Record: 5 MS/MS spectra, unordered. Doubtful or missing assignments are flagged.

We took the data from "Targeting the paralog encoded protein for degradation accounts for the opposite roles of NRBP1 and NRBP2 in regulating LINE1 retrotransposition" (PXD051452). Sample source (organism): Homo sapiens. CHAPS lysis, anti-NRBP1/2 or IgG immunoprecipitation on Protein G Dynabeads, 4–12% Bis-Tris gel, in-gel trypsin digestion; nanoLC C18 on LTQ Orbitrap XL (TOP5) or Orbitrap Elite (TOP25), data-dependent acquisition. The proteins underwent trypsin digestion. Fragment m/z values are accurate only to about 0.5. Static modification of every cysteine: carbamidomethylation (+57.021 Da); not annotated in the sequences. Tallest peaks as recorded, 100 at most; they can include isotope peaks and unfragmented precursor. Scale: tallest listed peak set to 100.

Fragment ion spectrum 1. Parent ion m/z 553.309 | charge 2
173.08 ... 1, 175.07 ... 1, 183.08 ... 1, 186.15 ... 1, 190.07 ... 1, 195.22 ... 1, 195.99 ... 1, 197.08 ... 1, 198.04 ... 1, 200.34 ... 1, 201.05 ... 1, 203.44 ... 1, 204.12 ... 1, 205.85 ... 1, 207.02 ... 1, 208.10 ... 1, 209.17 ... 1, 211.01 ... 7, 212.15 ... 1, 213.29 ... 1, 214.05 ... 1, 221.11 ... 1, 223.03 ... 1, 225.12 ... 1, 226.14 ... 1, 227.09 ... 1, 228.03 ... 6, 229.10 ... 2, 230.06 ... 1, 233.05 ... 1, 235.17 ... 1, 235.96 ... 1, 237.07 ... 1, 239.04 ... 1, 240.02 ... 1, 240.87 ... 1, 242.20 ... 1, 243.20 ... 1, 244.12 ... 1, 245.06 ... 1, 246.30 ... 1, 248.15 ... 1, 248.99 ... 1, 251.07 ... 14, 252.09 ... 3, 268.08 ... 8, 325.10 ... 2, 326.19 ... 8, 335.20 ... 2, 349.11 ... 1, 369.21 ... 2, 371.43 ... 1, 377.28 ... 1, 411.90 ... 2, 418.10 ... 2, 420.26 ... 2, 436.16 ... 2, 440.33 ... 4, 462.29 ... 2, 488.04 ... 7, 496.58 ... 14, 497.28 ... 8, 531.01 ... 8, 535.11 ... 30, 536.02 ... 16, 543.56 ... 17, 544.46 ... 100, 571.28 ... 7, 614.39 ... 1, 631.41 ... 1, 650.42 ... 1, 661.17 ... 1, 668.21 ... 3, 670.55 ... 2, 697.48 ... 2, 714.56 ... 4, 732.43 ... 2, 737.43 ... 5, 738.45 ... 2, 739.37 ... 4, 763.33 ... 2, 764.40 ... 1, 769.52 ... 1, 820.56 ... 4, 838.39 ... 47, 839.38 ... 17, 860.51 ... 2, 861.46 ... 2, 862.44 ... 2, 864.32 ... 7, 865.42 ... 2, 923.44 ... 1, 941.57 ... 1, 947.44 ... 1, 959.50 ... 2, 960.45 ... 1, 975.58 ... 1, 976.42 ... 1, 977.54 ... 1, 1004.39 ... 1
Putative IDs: unknown

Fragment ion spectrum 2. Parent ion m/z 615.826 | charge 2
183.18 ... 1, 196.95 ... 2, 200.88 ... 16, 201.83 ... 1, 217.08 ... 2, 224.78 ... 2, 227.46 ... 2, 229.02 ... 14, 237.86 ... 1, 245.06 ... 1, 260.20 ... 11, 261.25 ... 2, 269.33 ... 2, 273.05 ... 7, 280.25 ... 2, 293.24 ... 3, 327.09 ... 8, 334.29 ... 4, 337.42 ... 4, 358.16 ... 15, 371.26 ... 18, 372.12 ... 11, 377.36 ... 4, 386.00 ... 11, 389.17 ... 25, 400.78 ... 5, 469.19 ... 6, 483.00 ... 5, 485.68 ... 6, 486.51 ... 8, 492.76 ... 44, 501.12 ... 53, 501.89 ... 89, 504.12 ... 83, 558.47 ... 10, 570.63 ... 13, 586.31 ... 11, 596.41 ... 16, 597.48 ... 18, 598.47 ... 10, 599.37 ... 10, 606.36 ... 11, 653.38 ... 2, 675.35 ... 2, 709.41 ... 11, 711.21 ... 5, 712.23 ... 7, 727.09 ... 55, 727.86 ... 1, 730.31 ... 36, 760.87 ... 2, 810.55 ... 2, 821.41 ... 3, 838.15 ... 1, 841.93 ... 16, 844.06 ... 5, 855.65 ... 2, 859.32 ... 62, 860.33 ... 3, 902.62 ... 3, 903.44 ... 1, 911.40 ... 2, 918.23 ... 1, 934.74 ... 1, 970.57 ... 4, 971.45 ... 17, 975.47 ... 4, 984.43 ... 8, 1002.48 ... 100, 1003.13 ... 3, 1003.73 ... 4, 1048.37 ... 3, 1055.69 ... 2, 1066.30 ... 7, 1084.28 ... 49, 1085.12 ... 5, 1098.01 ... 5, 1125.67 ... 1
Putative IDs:
#1 DIE[+14.0157]EIIDELK (0.65)
#2 DIEE[+14.0157]IIDELK (0.20)
The fragments leave the site open.
Fragment ions (best match):
1002.48: y8
501.89: y8 2+
504.12: y4
859.32: y7
727.09: b6
501.12: b4
1084.28: b9
492.76: y8-H2O 2+
730.31: y6
389.17: y3
371.26: y3-H2O
971.45: b8
200.88: a2
229.02: b2
586.31: a5
260.20: y2
709.41: b6-H2O
558.47: y9 2+
984.43: y8-H2O
712.23: y6-H2O
1066.30: b9-H2O
1085.12: b9 13C
483.00: b4-H2O
860.33: y7 13C

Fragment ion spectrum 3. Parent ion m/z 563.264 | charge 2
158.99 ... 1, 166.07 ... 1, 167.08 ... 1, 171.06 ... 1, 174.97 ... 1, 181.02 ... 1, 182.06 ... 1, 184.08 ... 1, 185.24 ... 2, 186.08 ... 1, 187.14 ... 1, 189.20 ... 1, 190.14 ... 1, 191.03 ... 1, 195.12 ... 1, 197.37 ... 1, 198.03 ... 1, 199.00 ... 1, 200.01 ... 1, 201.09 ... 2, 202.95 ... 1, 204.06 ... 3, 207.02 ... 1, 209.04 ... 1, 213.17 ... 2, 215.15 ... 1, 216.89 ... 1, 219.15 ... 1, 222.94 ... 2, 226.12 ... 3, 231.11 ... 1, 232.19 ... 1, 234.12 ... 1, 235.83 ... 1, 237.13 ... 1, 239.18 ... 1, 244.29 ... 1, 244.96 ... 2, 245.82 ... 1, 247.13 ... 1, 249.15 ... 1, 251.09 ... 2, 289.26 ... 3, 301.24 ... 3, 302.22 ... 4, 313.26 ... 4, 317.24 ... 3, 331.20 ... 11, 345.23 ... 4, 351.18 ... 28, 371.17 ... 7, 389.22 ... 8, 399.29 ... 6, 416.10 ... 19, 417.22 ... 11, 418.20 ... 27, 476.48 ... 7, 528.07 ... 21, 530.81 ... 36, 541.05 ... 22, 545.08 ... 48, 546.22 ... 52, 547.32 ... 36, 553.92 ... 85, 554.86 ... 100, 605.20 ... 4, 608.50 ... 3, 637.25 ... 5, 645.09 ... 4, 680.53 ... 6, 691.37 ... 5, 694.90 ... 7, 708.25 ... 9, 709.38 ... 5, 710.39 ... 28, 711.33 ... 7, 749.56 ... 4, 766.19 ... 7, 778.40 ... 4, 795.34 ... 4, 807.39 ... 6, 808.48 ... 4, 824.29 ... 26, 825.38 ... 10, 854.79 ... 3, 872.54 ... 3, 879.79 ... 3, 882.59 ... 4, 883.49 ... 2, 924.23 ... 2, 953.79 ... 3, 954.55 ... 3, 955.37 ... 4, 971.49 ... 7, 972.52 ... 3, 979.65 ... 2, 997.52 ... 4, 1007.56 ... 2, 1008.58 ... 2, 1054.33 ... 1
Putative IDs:
#1 [+26.0157]-AGFNYESPSK (0.65)
Fragment ions:
553.92: prec-H2O 2+
710.39: y6
418.20: y4
824.29: y7
416.10: b4
331.20: y3
825.38: y7 13C
708.25: b6
711.33: y6 13C
971.49: y8
807.39: y7-NH3
399.29: b4-NH3
709.38: b6 13C
691.37: b6-NH3
302.22: b3
313.26: y3-H2O
795.34: b7
778.40: b7-NH3
808.48: y7-NH3 13C
972.52: y8 13C

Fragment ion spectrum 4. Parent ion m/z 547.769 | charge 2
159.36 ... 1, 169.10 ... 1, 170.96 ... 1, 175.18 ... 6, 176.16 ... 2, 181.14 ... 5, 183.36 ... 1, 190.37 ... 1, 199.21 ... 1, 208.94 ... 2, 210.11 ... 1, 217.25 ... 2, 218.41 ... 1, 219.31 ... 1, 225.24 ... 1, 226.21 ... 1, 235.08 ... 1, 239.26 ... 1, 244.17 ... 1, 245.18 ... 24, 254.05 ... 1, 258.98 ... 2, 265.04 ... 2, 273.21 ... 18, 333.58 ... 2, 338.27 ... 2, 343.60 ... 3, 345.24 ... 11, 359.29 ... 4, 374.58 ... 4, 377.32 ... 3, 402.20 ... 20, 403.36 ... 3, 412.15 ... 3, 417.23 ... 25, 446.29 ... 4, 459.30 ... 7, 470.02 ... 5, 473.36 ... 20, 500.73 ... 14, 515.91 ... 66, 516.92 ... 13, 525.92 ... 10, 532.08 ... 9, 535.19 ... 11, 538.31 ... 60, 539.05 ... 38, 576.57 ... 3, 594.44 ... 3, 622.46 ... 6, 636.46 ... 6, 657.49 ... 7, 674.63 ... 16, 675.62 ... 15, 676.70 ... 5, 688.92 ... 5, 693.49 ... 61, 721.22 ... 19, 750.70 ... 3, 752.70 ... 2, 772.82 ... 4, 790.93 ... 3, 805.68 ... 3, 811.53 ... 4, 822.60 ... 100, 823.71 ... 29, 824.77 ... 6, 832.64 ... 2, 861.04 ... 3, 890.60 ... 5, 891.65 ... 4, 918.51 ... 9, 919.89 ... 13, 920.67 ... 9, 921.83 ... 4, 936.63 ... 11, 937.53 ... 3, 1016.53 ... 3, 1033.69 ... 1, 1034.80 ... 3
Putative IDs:
#1 [+26.0157]-M[+15.9949]VEGYQGLR (0.90)
Monoisotopic mass: 1093.5226 Da
Backbone bonds with an ion: 6 of 8
Residues whose order the peaks leave open: M1-V2, G7-L8
Fragment ions:
822.60: y7
693.49: y6
538.31: prec-H2O 2+
823.71: y7 13C
245.18: a2
402.20: b3
473.36: y4
273.21: b2
345.24: y3
459.30: b4
622.46: b5
636.46: y5
175.18: y1
594.44: a5
403.36: b3 13C

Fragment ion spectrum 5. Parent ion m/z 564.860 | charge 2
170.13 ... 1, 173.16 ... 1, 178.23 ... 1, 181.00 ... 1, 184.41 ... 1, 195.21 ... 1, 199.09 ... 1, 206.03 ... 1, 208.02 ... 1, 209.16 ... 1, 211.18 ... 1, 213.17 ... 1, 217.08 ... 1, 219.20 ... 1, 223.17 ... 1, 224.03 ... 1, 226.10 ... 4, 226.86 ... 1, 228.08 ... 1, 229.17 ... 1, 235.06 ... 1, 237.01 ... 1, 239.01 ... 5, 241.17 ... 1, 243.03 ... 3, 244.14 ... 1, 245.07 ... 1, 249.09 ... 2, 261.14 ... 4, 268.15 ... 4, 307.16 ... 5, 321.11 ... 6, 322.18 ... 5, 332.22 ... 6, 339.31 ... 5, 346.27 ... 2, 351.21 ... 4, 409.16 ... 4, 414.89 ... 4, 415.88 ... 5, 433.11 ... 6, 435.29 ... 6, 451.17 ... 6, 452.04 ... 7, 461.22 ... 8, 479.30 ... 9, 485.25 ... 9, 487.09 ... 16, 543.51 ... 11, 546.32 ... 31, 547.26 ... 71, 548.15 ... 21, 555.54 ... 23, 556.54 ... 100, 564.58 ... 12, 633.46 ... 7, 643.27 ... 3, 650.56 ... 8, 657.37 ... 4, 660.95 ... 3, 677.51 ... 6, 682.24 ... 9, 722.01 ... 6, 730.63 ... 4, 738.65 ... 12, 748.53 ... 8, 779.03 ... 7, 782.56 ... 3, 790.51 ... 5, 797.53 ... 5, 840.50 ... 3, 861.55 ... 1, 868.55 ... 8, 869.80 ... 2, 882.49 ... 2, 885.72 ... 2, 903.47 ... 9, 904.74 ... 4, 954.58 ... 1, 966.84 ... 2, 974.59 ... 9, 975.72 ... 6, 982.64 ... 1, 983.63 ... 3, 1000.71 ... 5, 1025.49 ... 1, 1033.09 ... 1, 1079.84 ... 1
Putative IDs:
#1 [+26.0157]-KAILVVFANK (0.80)
Fragment ions:
974.59: y9
903.47: y8
479.30: y4
650.56: b6
868.55: b8
461.22: y4-H2O
633.46: b6-NH3
321.11: b3-H2O
677.51: y6
435.29: b4-NH3
332.22: y3
975.72: y9 13C
797.53: b7
790.51: y7
226.10: b2
261.14: y2